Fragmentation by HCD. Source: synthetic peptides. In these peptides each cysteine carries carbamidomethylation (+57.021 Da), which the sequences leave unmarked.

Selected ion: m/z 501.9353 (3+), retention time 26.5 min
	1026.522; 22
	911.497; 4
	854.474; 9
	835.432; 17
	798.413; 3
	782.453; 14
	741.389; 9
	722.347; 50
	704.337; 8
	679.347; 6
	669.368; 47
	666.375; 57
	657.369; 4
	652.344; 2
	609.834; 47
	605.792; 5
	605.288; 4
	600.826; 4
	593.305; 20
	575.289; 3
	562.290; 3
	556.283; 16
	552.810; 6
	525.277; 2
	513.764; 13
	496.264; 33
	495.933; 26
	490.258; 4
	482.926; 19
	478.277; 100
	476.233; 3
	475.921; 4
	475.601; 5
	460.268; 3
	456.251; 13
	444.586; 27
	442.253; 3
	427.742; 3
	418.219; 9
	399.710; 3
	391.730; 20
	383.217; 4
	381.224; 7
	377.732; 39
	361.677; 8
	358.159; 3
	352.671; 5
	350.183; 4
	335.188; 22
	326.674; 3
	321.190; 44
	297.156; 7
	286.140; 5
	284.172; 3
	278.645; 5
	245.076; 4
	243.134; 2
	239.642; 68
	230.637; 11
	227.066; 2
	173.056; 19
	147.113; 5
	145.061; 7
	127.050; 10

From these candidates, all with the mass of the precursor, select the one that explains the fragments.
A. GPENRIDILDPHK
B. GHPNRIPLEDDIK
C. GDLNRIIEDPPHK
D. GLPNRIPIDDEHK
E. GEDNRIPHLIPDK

Result: C, GDLNRIIEDPPHK. Matching b and y ions: 5 for A, 4 for B, 28 for C, 3 for D and 2 for E.

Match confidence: 99%
Annotation:
478.277: y4
239.642: y4 2+
666.375: y11 2+
722.347: y6
669.368: b6
609.834: y10 2+
496.264: parent-NH3 3+
444.586: y11 3+
495.933: parent-H2O 3+
1026.522: b9
335.188: b6 2+
593.305: y5
391.730: b7 2+
482.926: y12 3+
173.056: b2
835.432: y7
556.283: b5
782.453: b7
513.764: b9 2+
456.251: b8 2+
418.219: y7 2+
361.677: y6 2+
704.337: y6-H2O
145.061: a2
381.224: y3
297.156: y5 2+
552.810: y9 2+
679.347: b12 2+
278.645: b5 2+
352.671: y6-H2O 2+
286.140: b3
147.113: y1
245.076: int. ED
911.497: b8
383.217: b7-NH3 2+
657.369: y11-H2O 2+
600.826: y10-H2O 2+
460.268: y4-H2O
326.674: b6-NH3 2+
284.172: y2
358.159: int. IED
575.289: y5-H2O
562.290: b10 2+
243.134: int. IE
227.066: int. ED-H2O
652.344: b6-NH3